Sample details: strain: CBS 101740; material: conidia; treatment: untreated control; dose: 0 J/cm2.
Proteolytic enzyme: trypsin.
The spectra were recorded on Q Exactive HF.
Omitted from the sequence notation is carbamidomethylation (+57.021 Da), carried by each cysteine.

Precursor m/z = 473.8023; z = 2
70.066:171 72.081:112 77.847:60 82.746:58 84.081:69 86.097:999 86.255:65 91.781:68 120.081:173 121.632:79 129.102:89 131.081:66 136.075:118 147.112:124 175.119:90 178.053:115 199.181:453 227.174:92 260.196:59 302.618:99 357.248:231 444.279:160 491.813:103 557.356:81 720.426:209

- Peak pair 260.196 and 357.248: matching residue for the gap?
  The peaks are 97.052 apart, matching proline (P) with residue mass 97.053.

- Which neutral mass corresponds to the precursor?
  With 1.00728 as the proton mass, (m/z − 1.00728) × 2 = 945.590 Da.

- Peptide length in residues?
  8 residues in total.

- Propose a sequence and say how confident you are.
  * IIYISPLK - very strong, 99%

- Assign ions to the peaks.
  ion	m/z
y1	147.112
y2	260.196
y3	357.248
y4	444.279
y6	720.426
b2	227.174
y1-H2O	129.102
a2	199.181
P immonium	70.066
K-NH3 immonium	84.081
L/I immonium	86.097
Y immonium	136.075

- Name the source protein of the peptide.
  RNA helicase (ASPBRDRAFT_42964, A0A1L9UIZ0), residues 593 to 600.

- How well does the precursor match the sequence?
  Calculated m/z: 473.8022; error: +0.2 ppm.